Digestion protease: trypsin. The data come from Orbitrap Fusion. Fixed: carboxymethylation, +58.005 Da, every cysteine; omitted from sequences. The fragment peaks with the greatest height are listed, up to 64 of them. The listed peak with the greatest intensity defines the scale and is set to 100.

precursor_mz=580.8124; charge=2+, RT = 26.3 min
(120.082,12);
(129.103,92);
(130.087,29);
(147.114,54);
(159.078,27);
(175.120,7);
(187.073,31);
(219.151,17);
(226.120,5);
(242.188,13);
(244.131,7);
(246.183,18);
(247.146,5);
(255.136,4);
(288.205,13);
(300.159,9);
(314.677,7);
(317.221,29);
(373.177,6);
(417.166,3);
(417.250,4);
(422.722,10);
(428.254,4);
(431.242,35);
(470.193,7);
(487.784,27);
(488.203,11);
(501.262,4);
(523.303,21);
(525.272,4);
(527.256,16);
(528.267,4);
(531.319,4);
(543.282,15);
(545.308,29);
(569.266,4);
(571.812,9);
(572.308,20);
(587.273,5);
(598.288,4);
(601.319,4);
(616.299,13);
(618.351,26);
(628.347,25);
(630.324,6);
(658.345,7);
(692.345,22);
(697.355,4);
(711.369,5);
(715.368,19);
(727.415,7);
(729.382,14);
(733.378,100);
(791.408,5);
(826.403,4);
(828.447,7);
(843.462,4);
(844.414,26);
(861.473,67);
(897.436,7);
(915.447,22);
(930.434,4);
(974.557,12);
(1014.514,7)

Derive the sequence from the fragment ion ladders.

In neutral form, the 2+ precursor at m/z 580.8124 has a mass of 1159.610 Da.

The y series is read from the C-terminus and starts from water plus a proton (19.018):
y1 147.114: +128.096 = K
y2 246.183: +99.069 = V
y3 317.221: +71.038 = A
y5 531.319: +214.098 = maybe D + V; order not shown
y6 618.351: +87.032 = S
y7 733.378: +115.027 = D
y8 861.473: +128.095 = K
y9 974.557: +113.084 = L/I
Last y ion to MH+: 186.06 = maybe W, or A + D, or E + G; order not shown

The b-ion series, read from the N-terminus, with a start of 1.007 (one proton):
b 187.073: +186.066 = maybe W, or A + D, or E + G; order not shown
b 300.159: +113.086 = L/I
b 428.254: +128.095 = K
b 543.282: +115.028 = D
b 729.382: +186.100 = maybe S + V; order not shown
b 844.414: +115.032 = D
b 915.447: +71.033 = A
b 1014.514: +99.067 = V
Last b -> MH+ - H2O (whole peptide): 128.09 = K

Joining the ladders at b 729.382 and y 531.319: 99.08 = V

So far the sequence reads [gap 186.066]LKDSVDAVK, with masses in place of the unread parts. I and L are not distinguished.

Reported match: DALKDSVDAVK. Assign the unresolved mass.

DA weighs 186.064, for the gap of 186.066.
Total: 1159.608 Da calculated, 1159.610 Da from the precursor.

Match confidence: 0.99
Peak assignments:
m/z 147.114: y1
m/z 246.183: y2
m/z 317.221: y3
m/z 531.319: y5
m/z 618.351: y6
m/z 733.378: y7
m/z 861.473: y8
m/z 431.242: y8 2+
m/z 974.557: y9
m/z 487.784: y9 2+
m/z 523.303: y10 2+
m/z 187.073: b2
m/z 300.159: b3
m/z 428.254: b4
m/z 543.282: b5
m/z 729.382: b7
m/z 844.414: b8
m/z 915.447: b9
m/z 1014.514: b10
m/z 129.103: y1-H2O
m/z 130.087: y1-NH3
m/z 601.319: y6-NH3
m/z 715.368: y7-H2O
m/z 843.462: y8-H2O
m/z 525.272: b5-H2O
m/z 711.369: b7-H2O
m/z 826.403: b8-H2O
m/z 897.436: b9-H2O
m/z 159.078: a2
m/z 571.812: prec-H2O 2+
m/z 572.308: prec-NH3 2+
m/z 242.188: internal LK
m/z 244.131: internal KD
m/z 373.177: internal SVDA
m/z 417.166: internal DSVD